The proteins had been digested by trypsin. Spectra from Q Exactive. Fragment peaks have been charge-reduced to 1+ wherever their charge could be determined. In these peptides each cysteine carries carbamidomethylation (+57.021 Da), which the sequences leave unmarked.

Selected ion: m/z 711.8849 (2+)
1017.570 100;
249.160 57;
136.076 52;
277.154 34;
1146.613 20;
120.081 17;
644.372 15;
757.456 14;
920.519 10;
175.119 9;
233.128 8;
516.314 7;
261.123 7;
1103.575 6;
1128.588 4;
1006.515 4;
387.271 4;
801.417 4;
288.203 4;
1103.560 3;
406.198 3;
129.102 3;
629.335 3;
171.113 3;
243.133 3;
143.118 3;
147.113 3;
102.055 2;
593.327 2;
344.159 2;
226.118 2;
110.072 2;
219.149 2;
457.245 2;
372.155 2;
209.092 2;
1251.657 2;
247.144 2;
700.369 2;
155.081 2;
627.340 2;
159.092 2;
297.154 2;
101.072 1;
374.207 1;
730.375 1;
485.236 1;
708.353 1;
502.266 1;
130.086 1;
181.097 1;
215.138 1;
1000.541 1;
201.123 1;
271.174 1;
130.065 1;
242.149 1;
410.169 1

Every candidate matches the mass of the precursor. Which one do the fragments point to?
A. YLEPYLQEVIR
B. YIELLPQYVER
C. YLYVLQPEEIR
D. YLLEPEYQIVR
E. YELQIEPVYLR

The peptide is YLEPYLQEVIR (A).

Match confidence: confident
What each peak is:
1017.570 → y8+
249.160 → a2+
136.076 → imm Y
277.154 → b2+
1146.613 → y9+
644.372 → y5+
757.456 → y6+
920.519 → y7+
175.119 → y1+
233.128 → int. PY-CO
516.314 → y4+
261.123 → int. PY
387.271 → y3+
288.203 → y2+
406.198 → b3+
243.133 → int. LE
102.055 → imm E
627.340 → y5-NH3+
101.072 → imm Q
374.207 → int. PYL
730.375 → int. PYLQEV
485.236 → b4-H2O+
502.266 → int. PYLQ
215.138 → int. LE-CO
1000.541 → y8-NH3+
271.174 → y2-NH3+
242.149 → int. LQ